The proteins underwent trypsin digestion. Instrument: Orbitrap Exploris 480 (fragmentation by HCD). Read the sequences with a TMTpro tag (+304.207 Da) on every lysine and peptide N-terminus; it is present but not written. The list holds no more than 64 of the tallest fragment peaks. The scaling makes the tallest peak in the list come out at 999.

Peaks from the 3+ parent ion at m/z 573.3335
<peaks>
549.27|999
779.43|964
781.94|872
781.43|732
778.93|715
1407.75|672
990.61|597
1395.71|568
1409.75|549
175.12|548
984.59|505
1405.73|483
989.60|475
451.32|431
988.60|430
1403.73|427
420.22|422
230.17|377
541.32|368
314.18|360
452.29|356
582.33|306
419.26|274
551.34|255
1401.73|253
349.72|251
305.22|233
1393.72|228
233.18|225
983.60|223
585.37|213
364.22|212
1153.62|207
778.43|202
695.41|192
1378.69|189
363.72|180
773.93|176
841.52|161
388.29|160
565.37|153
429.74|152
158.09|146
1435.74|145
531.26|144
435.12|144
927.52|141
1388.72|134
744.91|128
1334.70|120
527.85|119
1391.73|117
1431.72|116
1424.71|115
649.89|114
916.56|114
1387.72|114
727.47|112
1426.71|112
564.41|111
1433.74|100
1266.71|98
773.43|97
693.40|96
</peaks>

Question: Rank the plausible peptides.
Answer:
- FIGKDESASR	0.99

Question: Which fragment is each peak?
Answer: {"y1-NH3": 158.09, "y1": 175.12, "tag ion": 305.22, "y4": 420.22, "b1": 452.29, "b4^2": 527.85, "y5-H2O": 531.26, "y5": 549.27, "b2": 565.37, "b5^2": 585.37, "b6^2": 649.89, "b7^2": 693.40, "y8": 1153.62, "y9": 1266.71}